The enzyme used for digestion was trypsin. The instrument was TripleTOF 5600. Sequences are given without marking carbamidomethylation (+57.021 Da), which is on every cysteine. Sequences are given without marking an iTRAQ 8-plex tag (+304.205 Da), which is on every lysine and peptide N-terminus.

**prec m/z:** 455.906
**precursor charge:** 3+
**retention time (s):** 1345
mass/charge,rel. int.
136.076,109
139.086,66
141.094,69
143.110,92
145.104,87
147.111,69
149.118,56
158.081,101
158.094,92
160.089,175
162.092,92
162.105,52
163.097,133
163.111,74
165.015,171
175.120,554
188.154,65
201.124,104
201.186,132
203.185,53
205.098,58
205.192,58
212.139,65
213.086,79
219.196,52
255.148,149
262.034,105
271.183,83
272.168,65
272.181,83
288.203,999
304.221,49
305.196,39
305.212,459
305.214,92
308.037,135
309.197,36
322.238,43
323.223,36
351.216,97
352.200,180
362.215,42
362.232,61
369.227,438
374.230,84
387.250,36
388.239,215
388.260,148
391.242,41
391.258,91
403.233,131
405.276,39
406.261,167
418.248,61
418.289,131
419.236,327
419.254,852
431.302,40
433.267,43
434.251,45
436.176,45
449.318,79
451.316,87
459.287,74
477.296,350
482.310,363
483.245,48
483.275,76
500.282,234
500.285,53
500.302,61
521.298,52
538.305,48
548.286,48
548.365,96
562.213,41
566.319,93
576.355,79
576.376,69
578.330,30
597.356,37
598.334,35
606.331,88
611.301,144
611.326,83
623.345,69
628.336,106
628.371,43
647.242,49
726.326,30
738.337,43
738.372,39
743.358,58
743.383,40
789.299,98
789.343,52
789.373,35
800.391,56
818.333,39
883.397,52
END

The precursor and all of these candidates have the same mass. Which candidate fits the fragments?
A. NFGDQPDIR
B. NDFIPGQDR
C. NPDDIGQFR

Choice A (NFGDQPDIR). For the b and y ions, the match counts are 11 for A, 2 for B and 2 for C.

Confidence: 99%
Labelled peaks:
158.094,y1-NH3+
175.120,y1+
288.203,y2+
305.212,intact tag
391.258,a1+
403.233,y3+
419.254,b1+
500.282,y4+
566.319,b2+
623.345,b3+
628.336,y5+
738.372,b4+
743.358,y6+
800.391,y7+